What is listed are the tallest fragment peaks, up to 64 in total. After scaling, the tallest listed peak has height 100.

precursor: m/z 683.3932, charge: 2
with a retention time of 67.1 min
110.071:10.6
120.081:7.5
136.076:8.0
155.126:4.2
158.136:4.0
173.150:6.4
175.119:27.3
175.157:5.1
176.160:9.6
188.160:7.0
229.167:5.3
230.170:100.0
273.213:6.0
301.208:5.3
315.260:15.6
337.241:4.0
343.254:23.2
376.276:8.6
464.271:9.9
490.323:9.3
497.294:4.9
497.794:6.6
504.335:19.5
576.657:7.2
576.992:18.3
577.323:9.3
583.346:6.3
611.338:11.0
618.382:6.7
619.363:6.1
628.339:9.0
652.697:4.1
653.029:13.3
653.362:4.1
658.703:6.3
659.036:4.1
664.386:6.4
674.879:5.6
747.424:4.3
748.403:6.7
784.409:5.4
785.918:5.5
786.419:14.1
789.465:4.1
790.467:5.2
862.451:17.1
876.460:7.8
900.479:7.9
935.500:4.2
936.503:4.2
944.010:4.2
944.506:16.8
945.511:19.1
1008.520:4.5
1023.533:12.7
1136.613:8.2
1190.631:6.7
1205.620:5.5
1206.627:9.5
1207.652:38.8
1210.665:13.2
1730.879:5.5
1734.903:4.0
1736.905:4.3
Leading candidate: (+229.16)-LFQEDQK(+229.16) [99%]
Mods: a TMT 6/10/11-plex tag on the N-terminus and a TMT 6/10/11-plex tag on K7 | Chemical formula: C56[13C]8H102N12[15N]2O18 | Mass error: +0.9 ppm | Bond coverage: 6 of 6 | Observed mass: 1364.772 Da
Marked peaks: 376.276 -> y1+ | 504.335 -> y2+ | 619.363 -> y3+ | 748.403 -> y4+ | 876.460 -> y5+ | 1023.533 -> y6+ | 343.254 -> b1+ | 490.323 -> b2+ | 618.382 -> b3+ | 747.424 -> b4+ | 862.451 -> b5+ | 315.260 -> a1+ | 674.879 -> p-NH3++ | 120.081 -> immonium F | 230.170 -> cleaved tag

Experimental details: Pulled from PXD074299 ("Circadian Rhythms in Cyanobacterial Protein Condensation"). Taxonomy: Synechococcus elongatus PCC 7942 = FACHB-805. Conditions of this sample: strain: PCC 7942; time: dawn; extract: soluble supernatant fraction. Protease for the digest: trypsin. Fragment spectra were generated by HCD and measured on Orbitrap Fusion Lumos.